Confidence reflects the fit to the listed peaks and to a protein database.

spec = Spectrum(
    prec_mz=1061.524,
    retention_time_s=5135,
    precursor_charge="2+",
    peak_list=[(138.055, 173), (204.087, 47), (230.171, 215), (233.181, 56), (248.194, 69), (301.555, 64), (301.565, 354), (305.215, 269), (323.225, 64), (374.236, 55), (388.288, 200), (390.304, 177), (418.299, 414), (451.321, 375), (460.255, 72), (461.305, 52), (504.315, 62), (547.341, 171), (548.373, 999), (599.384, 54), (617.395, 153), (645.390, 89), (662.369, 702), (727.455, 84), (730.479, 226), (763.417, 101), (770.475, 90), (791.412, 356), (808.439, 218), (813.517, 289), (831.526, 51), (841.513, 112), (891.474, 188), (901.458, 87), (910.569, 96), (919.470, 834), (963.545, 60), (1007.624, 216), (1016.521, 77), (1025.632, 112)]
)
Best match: (tmtpro)-LEDEQPPT(ph)LS(ph)PK(tmtpro)
Posterior probability: 99%
Calculated mass: 2121.0293 Da; Bond coverage: 8 of 11; From protein: Calcium-activated potassium channel subunit alpha-1 (Kcnma1, Q08460); Position in protein: 702-713; Species: Mus musculus; Observed mass: 2121.033 Da
Assignments: 305.215 is intact tag, 390.304 is a1, 418.299 is b1, 451.321 is y1, 547.341 is b2, 548.373 is y2, 617.395 is y3-98, 662.369 is b3, 730.479 is y4-98, 763.417 is a4, 791.412 is b4, 891.474 is a5, 901.458 is b5-18, 919.470 is b5, 1016.521 is b6

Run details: Biological source: Mus musculus. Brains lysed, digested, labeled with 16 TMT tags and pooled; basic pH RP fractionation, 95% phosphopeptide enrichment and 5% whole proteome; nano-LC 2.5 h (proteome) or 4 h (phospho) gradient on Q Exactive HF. The sample: material: brain. Digestion protease: trypsin. Tandem mass spectra were obtained on Q Exactive HF by means of HCD fragmentation.